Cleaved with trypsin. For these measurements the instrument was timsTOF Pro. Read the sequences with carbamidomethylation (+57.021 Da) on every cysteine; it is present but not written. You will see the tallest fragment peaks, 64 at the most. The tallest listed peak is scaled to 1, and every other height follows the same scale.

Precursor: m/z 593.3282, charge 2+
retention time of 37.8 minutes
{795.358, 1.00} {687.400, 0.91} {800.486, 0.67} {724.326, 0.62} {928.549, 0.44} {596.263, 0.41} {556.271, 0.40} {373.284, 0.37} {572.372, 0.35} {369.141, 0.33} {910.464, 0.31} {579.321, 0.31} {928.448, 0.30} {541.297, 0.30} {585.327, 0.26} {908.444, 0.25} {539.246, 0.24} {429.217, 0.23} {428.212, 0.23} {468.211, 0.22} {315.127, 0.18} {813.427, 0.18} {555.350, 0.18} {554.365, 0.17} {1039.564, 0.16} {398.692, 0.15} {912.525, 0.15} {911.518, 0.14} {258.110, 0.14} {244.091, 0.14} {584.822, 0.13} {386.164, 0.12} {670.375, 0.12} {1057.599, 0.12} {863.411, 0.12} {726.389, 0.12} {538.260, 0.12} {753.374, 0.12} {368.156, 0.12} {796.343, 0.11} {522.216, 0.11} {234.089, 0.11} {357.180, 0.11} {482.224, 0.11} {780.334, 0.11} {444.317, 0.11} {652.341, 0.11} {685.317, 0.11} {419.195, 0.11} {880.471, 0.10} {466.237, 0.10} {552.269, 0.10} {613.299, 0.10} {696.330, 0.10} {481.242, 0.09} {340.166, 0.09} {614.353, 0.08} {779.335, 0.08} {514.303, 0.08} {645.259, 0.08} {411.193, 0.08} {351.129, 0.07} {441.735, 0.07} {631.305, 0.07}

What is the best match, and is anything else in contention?
QEQLDQAIIK
ID confidence: 0.99

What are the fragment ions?
int(DQ) at 244.091, b2 at 258.110, int(DQA) at 315.127, b3-H2O at 368.156, b3-NH3 at 369.141, y3 at 373.284, b3 at 386.164, int(LDQA) at 428.212, y4 at 444.317, b4-H2O at 481.242, b4-NH3 at 482.224, y5-NH3 at 555.350, y5 at 572.372, precursor-NH3(2+) at 584.822, b5-H2O at 596.263, y6-NH3 at 670.375, y6 at 687.400, b6-H2O at 724.326, b7-H2O at 795.358, b7-NH3 at 796.343, y7 at 800.486, b8-H2O at 908.444, y8-NH3 at 911.518, y8-NH3+i at 912.525, y8 at 928.549, y9-H2O at 1039.564, y9 at 1057.599

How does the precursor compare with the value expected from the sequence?
That is an error of +1.5 ppm, since the calculated m/z is 593.3273.

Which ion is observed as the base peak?
Peak m/z 795.358 -> b7-H2O: the first 7 residues (QEQLDQA), charge 1+ after loss of water.

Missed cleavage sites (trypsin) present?
It has none.